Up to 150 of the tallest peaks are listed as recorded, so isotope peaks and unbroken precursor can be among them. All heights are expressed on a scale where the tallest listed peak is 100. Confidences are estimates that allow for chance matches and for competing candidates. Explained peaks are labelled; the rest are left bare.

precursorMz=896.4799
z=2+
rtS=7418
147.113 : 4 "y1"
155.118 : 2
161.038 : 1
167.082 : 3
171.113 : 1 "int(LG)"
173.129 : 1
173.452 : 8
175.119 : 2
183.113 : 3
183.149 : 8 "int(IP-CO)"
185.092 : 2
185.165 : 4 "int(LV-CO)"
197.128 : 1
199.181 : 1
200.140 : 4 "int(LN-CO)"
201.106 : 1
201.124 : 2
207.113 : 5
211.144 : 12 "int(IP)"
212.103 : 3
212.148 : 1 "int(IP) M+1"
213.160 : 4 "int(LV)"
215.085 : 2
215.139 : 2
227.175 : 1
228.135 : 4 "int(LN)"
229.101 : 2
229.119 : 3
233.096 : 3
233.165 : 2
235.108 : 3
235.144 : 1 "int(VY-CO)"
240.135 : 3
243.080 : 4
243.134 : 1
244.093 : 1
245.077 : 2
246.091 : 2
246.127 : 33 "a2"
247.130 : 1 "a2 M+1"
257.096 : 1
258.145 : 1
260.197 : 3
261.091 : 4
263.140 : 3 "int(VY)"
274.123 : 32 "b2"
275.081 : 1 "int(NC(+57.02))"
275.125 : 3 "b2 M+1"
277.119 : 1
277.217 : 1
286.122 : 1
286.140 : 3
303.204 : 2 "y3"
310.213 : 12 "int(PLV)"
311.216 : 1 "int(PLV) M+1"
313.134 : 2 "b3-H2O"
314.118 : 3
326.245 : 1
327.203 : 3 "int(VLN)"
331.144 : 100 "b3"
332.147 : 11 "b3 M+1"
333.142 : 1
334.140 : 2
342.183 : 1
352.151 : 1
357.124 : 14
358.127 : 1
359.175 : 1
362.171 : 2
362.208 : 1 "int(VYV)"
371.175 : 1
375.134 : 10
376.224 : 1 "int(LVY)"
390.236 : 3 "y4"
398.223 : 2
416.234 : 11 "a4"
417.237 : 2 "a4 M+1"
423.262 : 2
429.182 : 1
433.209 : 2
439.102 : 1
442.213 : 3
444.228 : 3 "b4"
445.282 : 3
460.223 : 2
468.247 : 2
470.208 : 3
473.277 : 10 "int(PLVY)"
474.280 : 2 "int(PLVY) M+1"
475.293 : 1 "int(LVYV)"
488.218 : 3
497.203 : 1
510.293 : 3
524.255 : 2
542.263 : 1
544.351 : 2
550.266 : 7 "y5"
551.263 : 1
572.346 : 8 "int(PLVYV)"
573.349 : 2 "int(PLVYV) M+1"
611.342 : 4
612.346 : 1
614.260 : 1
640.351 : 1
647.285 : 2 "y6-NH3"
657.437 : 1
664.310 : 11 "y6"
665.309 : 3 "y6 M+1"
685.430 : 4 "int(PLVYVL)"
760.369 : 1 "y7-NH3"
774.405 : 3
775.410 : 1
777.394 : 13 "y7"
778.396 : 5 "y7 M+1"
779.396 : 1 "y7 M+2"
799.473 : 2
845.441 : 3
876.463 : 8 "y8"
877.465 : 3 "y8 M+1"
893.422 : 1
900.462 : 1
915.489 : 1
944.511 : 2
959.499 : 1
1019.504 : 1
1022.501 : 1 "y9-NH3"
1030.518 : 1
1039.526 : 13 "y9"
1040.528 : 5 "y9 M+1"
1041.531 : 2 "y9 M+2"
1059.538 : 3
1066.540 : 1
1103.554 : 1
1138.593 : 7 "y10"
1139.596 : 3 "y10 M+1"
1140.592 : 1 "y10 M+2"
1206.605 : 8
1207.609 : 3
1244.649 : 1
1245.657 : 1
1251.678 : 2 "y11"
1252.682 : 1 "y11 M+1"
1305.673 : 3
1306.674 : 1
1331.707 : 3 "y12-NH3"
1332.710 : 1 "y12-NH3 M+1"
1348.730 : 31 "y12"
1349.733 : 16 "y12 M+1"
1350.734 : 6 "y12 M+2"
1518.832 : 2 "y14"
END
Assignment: C(+57.02)LGIPLVYVLNC(+57.02)SGVK
Match confidence: 0.99
Theoretical neutral mass: 1790.9423 Da
Intensity explained: 68%
Protein match: Glutaconyl-CoA decarboxylase subunit alpha (gcdA, D5RC23)
Species: Fusobacterium nucleatum
Precursor neutral mass: 1790.945 Da
Residues whose order the peaks leave open: C1-L2, G14-V15

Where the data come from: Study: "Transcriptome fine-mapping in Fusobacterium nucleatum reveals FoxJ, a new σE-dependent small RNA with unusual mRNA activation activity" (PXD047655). The sample derives from Fusobacterium nucleatum subsp. nucleatum ATCC 23726. Recorded for this sample: strain: ATCC 23726; material: cells; genome: NZ_CP028109.1. Digestion was done with trypsin. Spectra were acquired by HCD fragmentation; the instrument was Orbitrap Fusion.